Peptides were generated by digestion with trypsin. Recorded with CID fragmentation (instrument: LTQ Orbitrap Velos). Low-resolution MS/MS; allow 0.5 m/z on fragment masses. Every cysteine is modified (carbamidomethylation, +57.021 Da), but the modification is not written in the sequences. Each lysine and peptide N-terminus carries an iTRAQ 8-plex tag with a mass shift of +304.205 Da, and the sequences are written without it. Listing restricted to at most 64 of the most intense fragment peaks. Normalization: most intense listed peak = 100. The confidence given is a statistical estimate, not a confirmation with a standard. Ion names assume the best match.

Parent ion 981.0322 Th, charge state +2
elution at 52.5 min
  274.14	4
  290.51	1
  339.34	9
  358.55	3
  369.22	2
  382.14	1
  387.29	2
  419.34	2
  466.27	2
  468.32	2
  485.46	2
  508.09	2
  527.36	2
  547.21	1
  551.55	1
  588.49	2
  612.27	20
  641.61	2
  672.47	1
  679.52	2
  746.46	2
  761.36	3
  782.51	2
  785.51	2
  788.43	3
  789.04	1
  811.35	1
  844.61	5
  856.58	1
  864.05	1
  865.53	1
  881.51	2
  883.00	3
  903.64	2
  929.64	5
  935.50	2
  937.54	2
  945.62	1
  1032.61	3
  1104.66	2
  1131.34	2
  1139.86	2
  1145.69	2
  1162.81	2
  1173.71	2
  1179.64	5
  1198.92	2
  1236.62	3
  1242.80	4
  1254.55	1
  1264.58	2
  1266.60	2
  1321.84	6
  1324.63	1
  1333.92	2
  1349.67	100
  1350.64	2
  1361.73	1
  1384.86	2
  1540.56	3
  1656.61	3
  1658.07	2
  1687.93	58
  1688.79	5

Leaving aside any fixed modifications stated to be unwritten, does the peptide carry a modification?
None.

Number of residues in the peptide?
A total of 16 residues.

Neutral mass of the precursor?
Subtract 1.00728 from the m/z and multiply the result by 2: 1960.050 Da.

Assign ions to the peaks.
274.14  y3
612.27  y6
782.51  y8
788.43  b5
929.64  y9
1032.61  b7
1179.64  b8
1236.62  b9
1321.84  a10
1349.67  b10
1350.64  b10 M+1
1687.93  b13
1688.79  b13 M+1

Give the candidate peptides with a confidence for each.
DGVLVDEFGLPQIPAS [99%]

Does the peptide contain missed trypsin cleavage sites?
No site was missed.

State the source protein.
Charged multivesicular body protein 5 (Chmp5, Q4QQV8, Rattus norvegicus), residues 204 to 219.